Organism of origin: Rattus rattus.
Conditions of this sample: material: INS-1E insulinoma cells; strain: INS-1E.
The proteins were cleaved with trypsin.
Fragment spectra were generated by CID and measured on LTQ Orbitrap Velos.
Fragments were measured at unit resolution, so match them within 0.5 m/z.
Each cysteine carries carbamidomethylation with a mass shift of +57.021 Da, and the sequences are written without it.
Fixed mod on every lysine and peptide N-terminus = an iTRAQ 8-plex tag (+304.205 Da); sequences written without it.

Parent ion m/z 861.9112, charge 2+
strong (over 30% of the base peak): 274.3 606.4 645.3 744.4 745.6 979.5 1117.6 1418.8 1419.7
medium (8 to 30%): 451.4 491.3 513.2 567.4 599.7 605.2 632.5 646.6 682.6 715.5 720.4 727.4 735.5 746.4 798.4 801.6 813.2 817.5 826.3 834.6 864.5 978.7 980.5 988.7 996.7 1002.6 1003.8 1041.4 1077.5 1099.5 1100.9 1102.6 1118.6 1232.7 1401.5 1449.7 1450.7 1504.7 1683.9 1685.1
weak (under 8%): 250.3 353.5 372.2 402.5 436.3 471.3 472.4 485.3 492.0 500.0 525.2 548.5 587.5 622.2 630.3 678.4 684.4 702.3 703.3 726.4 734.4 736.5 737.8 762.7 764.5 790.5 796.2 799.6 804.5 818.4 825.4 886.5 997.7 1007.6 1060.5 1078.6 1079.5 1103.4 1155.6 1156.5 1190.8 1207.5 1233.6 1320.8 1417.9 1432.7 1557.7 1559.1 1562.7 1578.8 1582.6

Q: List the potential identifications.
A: GEDEEDNNLEVR, probability 0.99

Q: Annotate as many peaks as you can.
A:
- y2, 274.3
- b2, 491.3
- b3, 606.4
- y5, 630.3
- y6-H2O, 726.4
- y6-NH3, 727.4
- b4, 735.5
- b4 iso1, 736.5
- y6, 744.4
- y6 iso1, 745.6
- b5, 864.5
- b6, 979.5
- b6 iso1, 980.5
- y8, 988.7
- y9-H2O, 1099.5
- y9, 1117.6
- y9 iso1, 1118.6
- b8, 1207.5
- y10, 1232.7
- y10 iso1, 1233.6
- b9, 1320.8
- b10-NH3, 1432.7
- b10, 1449.7
- b10 iso1, 1450.7

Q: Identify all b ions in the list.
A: b2, b3, b4, b5, b6, b8, b9 and b10.

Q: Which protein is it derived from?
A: Dolichyl-diphosphooligosaccharide--protein glycosyltransferase subunit 1 (Rpn1, P07153, Rattus norvegicus), residues 88 to 99.

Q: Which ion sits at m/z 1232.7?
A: At m/z 1232.7: y10, corresponding to the last 10 residues (DEEDNNLEVR), charge 1+.